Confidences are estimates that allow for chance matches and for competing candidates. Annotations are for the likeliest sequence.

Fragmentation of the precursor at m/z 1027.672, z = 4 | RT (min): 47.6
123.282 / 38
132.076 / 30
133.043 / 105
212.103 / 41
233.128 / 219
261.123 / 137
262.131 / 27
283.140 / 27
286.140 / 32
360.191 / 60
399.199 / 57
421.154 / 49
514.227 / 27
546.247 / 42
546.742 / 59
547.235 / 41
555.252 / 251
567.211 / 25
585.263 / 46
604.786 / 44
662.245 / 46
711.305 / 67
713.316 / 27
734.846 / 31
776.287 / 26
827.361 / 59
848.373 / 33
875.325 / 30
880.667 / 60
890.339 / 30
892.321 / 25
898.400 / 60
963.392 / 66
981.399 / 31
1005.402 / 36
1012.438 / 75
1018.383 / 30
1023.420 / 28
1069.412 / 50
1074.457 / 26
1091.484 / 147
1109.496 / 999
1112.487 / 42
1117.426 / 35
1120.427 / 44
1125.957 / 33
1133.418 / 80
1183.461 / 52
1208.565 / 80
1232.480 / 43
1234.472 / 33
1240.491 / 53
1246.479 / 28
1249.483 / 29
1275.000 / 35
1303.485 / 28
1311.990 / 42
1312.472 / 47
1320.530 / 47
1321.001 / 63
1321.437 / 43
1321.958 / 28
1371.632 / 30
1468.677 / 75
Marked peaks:
imm. C(cam): 133.043
PN internal: 212.103
PY-CO internal: 233.128
PY internal: 261.123
PNA internal: 283.140
b3+: 286.140
PYV internal: 360.191
y3+: 399.199
C[+57.0215]PY internal: 421.154
y4+: 514.227
y10-H2O++: 546.247
y10-NH3++: 546.742
y10++: 555.252
y5+: 585.263
y11++: 604.786
b6+: 662.245
y6+: 713.316
y13++: 734.846
b7+: 776.287
y7+: 827.361
b8+: 890.339
y8+: 898.400
y9+: 1012.438
b9+: 1018.383
precursor-NH3++++: 1023.420
b19++: 1069.412
y10-H2O+: 1091.484
y10+: 1109.496
b20-NH3++: 1117.426
b20++: 1125.957
b10+: 1133.418
b21++: 1183.461
y11+: 1208.565
b22++: 1240.491
b23-NH3++: 1311.990
y12+: 1371.632
y13+: 1468.677
Proposed peptide: IGDTC[+57.0215]DNNQDIDED[-18.0106]GHQNNLDNC[+57.0215]PYVPNANQADHDK
Match probability: 30%
Lower-ranked matches: IGDTC[+57.0215]DNNQDID[-18.0106]EDGHQNNLDNC[+57.0215]PYVPNANQADHDK - 30%; IGDTC[+57.0215]DNNQDIDE[-18.0106]DGHQNNLDNC[+57.0215]PYVPNANQADHDK - 20%
The fragments leave the site open.
Neutral mass: 4106.659 Da

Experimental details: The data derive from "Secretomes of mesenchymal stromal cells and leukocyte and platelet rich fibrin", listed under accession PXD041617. Derived from Homo sapiens. The sample: material: L-PRF conditioned medium; extract: conditioned medium, 3 kDa ultrafiltration. Protein digestion was performed with trypsin. Measured on LTQ Orbitrap Elite (HCD).